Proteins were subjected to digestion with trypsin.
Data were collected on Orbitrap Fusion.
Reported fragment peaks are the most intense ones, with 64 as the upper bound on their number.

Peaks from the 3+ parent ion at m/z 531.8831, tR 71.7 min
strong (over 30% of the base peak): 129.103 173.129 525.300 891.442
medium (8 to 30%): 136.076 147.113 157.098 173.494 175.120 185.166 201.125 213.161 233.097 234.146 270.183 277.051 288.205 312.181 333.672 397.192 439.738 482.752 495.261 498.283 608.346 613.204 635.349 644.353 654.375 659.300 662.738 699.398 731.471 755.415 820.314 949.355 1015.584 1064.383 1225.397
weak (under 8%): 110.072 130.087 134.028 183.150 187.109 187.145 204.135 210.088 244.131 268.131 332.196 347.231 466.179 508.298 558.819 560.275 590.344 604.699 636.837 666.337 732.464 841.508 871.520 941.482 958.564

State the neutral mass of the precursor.
1592.627 Da. Working: subtract the proton mass 1.00728 from the m/z, then multiply by 3.

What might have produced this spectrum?
GVLVC(cm)DEC(cm)C(cm)SVHR
Estimated confidence: 99%
Could also be: none found

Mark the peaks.
175.120: y(1) | 312.181: y(2) | 498.283: y(4) | 659.300: y(5) | 820.314: y(6) | 949.355: y(7) | 1064.383: y(8) | 1225.397: y(9) | 613.204: y(9)^2 | 662.738: y(10)^2 | 157.098: b(2) | 270.183: b(3) | 466.179: y(7)-H2O^2 | 129.103: a(2) | 110.072: imm H

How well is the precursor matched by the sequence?
Calc. m/z 531.8829, error +0.3 ppm.

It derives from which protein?
ARF GTPase-activating protein GIT1 (GIT1, Q9Y2X7), residues 27 to 39.